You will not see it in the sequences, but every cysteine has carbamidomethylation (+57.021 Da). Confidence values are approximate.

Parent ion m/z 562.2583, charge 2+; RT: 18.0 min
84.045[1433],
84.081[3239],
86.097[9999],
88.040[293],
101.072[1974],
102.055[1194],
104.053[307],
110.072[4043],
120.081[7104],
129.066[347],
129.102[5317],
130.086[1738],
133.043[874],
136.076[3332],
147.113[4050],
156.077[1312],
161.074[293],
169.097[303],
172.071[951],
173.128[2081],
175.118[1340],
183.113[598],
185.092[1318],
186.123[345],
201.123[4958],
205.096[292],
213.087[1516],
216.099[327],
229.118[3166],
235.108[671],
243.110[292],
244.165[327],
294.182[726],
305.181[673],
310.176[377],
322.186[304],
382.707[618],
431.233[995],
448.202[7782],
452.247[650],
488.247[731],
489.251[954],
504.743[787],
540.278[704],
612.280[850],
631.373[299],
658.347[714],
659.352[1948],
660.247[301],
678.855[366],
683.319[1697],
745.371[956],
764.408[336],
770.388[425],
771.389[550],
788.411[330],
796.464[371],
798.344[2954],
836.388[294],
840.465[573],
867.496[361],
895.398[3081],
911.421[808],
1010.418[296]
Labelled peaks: 147.113: y1 +K; 305.181: y3 +SA; 452.247: y4 +F; 612.280: y5 +C; 683.319: y6 +A; 798.344: y7 +D; 895.398: y8 +P; 448.202: y8++; 1010.418: y9 +D; 229.118: b2 +ID; 129.102: y1-H2O; 130.086: y1-NH3; 201.123: a2; 185.092: int DP-CO; 213.087: int DP; 235.108: int FS; 84.081: imm. K-NH3; 86.097: imm. L/I; 88.040: imm. D; 120.081: imm. F; 133.043: imm. C(cam)
Candidates, best first:
  IDPDACFSAK [99%]
Modified residues: only the fixed ones | Formula: C48H74N12O17S | Precursor mass error: +0.4 ppm | Explained intensity: 63% | Source protein: Non-selective voltage-gated ion channel VDAC1 (VDAC1, P21796) | Species: Homo sapiens | Measured neutral mass: 1122.502 Da | Residues whose order the peaks leave open: S8-A9

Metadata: The origin of the sample is Homo sapiens. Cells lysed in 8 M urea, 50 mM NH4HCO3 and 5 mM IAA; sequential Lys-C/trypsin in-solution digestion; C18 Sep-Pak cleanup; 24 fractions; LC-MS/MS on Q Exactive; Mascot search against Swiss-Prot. The peptide ions were fragmented by HCD.